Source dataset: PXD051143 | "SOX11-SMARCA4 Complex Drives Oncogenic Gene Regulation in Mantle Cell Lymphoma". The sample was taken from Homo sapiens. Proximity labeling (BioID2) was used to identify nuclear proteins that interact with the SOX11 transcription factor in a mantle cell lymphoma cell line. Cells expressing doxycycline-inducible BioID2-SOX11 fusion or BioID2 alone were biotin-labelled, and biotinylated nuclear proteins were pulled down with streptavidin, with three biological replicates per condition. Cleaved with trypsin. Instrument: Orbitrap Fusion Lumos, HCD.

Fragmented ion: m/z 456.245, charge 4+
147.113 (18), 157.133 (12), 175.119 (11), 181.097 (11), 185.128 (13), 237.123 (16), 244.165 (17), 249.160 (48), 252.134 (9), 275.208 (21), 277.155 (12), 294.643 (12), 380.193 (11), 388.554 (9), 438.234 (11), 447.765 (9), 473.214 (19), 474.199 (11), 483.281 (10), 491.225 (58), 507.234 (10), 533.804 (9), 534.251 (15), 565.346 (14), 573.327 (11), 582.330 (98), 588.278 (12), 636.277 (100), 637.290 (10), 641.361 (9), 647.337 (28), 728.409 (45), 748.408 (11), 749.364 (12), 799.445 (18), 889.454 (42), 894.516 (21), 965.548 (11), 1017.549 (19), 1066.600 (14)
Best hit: FGTGQPAPTAPRPPGDKK
Certainty: firm, 99%
Molecular formula: C81H128N24O24 | Monoisotopic mass: 1820.9533 Da | Bonds covered: 9 of 17 | Protein match: TAF6-like RNA polymerase II p300/CBP-associated factor-associated factor 65 kDa subunit 6L (TAF6L, Q9Y6J9) | Protein positions: 456-473
Fragment assignments: 582.33 y11^2 | 491.23 b5 | 894.52 y8 | 275.21 y2 | 473.21 b5-18 | 147.11 y1 | 1066.60 y10 | 588.28 b6 | 438.23 internal PAPTA | 474.20 b5-17 | 573.33 y11-18^2 | 965.55 y9 | 483.28 y9^2 | 641.36 y6 | 447.77 y8^2 | 388.55 y11^3 | 533.80 y10^2 | 252.13 internal PPG